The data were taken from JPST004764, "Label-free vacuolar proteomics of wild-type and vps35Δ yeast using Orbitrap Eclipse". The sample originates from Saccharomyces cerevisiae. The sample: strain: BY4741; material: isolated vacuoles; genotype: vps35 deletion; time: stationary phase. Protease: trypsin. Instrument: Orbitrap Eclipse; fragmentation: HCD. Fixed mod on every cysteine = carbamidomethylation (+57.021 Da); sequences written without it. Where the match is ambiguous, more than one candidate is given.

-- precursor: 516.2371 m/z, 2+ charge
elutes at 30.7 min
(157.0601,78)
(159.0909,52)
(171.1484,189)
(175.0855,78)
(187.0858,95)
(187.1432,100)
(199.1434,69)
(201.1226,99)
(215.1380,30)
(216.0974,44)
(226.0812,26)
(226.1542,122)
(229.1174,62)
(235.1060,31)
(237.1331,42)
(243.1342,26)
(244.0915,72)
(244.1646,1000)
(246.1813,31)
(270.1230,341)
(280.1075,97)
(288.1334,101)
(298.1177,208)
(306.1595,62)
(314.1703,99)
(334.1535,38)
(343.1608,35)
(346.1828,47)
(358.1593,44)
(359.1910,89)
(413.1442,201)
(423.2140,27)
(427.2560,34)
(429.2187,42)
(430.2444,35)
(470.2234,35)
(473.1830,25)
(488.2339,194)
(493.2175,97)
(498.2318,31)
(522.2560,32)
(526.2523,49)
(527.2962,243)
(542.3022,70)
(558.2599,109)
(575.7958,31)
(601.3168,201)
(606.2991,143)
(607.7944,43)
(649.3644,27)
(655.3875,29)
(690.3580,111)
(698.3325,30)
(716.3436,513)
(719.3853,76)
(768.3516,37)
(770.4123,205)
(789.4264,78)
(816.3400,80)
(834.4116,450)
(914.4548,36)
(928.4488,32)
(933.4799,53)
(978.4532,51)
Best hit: EWDLEDPK
P(correct): 0.99
Modifications: none | Species: Saccharomyces cerevisiae | Order not shown by the fragments: E1-W2, P7-K8
Interpreted peaks: 244.1646 [y2] | 716.3436 [y6] | 298.1177 [b2-H2O] | 601.3168 [y5] | 413.1442 [b3-H2O] | 488.2339 [y4] | 226.1542 [y2-H2O] | 288.1334 [a2] | 359.1910 [y3] | 159.0909 [W immonium] | 358.1593 [int. DLE] | 470.2234 [y4-H2O] | 698.3325 [y6-H2O] | 473.1830 [int. DLED]
Another precursor seems to contribute: VVDLLM(+15.99)GGGR, charge 2, m/z 516.78; its peaks: 199.1434 [b2] | 314.1703 [b3] | 346.1828 [y4] | 427.2560 [b4] | 493.2175 [y5] | 606.2991 [y6] | 719.3853 [y7] | 834.4116 [y8] | 933.4799 [y9]